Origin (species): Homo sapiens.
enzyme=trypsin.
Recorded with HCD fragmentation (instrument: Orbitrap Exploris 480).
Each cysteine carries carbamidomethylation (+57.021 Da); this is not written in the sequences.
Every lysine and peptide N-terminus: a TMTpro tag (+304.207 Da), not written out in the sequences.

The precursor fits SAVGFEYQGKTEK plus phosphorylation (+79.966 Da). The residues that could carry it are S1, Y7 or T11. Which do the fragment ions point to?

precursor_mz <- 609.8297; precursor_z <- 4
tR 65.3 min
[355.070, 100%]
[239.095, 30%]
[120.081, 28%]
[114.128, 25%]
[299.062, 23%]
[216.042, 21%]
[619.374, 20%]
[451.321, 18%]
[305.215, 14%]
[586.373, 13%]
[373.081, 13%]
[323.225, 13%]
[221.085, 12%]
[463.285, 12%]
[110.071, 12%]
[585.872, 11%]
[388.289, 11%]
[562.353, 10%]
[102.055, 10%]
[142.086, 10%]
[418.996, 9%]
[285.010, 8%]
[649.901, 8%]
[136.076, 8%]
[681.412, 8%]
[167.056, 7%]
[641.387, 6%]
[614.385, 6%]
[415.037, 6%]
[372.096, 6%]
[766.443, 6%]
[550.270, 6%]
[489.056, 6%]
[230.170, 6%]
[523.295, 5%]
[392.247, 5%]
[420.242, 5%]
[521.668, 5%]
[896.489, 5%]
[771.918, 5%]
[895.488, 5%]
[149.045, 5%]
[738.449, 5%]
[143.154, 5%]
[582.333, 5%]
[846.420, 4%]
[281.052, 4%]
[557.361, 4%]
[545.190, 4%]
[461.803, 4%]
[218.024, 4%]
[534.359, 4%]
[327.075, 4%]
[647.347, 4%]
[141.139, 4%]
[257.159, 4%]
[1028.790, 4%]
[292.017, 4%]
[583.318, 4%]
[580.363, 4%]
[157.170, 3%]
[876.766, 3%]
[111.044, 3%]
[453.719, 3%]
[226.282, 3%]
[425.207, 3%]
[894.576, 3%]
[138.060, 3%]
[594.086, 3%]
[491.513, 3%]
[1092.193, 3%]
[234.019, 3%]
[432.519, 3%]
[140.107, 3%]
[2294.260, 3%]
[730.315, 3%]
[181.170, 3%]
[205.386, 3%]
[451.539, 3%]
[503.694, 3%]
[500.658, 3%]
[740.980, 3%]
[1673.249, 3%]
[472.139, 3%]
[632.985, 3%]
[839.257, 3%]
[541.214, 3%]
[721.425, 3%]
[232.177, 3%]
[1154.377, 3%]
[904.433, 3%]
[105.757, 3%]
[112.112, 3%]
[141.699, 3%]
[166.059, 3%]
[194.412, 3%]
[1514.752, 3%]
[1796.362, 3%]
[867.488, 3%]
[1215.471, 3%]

The fragment evidence, y5^2 at 585.872, y6^2 at 649.901 and y3 at 681.412, agrees with Y7 but not with T11. Modification at Y7 explains b2 at 463.285, b4 at 619.374 and b5 at 766.443; modification at S1 does not. Modification site Y7, peptide SAVGFEY[+79.9663]QGKTEK.

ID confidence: almost certain
Peak annotations: E immonium = 102.055, F immonium = 120.081, Y immonium = 136.076, Y(ph) immonium = 216.042, whole tag = 305.215, b1 = 392.247, y1 = 451.321, b2 = 463.285, a3 = 534.359, y4^2 = 557.361, b3 = 562.353, y2 = 580.363, y5^2 = 585.872, y5^2 M+1 = 586.373, b4 = 619.374, y6-17^2 = 641.387, y6^2 = 649.901, y3 = 681.412, a5 = 738.449, b5 = 766.443, a6 = 867.488, b6 = 895.488, b6 M+1 = 896.489